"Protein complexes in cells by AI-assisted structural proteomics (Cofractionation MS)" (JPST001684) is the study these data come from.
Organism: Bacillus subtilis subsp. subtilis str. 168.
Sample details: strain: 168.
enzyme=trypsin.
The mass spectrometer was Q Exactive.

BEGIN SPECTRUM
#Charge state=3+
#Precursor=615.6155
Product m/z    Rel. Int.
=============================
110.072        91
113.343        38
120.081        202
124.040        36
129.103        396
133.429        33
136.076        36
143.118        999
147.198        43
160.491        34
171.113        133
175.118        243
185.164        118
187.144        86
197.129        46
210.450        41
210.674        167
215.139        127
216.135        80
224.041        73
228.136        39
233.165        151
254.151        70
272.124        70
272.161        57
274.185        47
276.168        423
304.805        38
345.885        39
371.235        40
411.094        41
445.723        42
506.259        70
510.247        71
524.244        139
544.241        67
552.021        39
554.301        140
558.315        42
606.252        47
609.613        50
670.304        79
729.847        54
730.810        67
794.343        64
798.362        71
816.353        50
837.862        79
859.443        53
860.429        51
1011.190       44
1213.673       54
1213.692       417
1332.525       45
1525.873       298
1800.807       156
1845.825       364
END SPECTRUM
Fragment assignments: y1 +R = 175.118; y2 +T = 276.168; y4 +TE = 506.259; y6 +YE = 798.362; y12^2 = 730.810; y14^2 +TI = 837.862; b2 +GI = 171.113; b3 +T = 272.161; b10^2 = 524.244; b12^2 +YE = 670.304; b3-18 = 254.151; a2 = 143.118; parent-18^3 = 609.613; Imm-H = 110.072; Imm-Y = 136.076
Rank 1: GITISTAHVEYETETR plus a calcium ion in place of two protons (+37.947 Da), site not determined
Match probability: 0.40
Other possibilities: none found